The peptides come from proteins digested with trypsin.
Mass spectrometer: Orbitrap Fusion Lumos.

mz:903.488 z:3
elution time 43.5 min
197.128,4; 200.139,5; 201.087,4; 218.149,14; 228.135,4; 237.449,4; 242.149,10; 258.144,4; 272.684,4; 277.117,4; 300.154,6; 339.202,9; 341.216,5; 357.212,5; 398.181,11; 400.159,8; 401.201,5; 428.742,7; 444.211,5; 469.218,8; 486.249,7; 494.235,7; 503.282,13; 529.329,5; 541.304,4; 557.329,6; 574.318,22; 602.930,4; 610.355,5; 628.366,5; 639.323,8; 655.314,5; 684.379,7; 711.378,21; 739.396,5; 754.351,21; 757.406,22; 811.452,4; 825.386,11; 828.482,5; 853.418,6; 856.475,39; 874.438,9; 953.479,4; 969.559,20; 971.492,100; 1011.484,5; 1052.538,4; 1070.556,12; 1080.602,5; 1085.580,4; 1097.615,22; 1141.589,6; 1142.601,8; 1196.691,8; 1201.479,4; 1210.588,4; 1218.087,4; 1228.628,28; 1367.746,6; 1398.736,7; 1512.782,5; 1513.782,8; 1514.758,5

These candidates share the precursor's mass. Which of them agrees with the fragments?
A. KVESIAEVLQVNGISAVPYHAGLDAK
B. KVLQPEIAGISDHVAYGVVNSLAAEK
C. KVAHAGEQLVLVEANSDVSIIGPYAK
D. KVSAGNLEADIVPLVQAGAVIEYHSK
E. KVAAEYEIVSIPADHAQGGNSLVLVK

It's A: KVESIAEVLQVNGISAVPYHAGLDAK.

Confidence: 99%
Explained peaks: 218.149 [y2 +AK]; 503.282 [y5 +GLD]; 574.318 [y6 +A]; 711.378 [y7 +H]; 874.438 [y8 +Y]; 971.492 [y9 +P]; 486.249 [y9²⁺]; 1070.556 [y10 +V]; 1141.589 [y11 +A]; 1228.628 [y12 +S]; 1398.736 [y14 +GI]; 1512.782 [y15 +N]; 357.212 [b3 +KVE]; 557.329 [b5 +SI]; 628.366 [b6 +A]; 757.406 [b7 +E]; 856.475 [b8 +V]; 428.742 [b8²⁺]; 969.559 [b9 +L]; 1097.615 [b10 +Q]; 1196.691 [b11 +V]; 1367.746 [b13 +NG]; 684.379 [b13²⁺]; 200.139 [y2-H2O]; 953.479 [y9-H2O]; 1052.538 [y10-H2O]; 339.202 [b3-H2O]; 610.355 [b6-H2O]; 739.396 [b7-H2O]; 1080.602 [b10-NH3]; 529.329 [a5]; 828.482 [a8]; 197.128 [internal VP]; 201.087 [internal AE]; 228.135 [internal QV]; 242.149 [internal LQ]; 258.144 [internal GIS]; 300.154 [internal AEV]; 341.216 [internal VLQ]; 398.181 [internal PYH]; 401.201 [internal ESIA]; 469.218 [internal PYHA]; 639.323 [internal PYHAGL]; 1142.601 [y11+i]; 1513.782 [y15+i]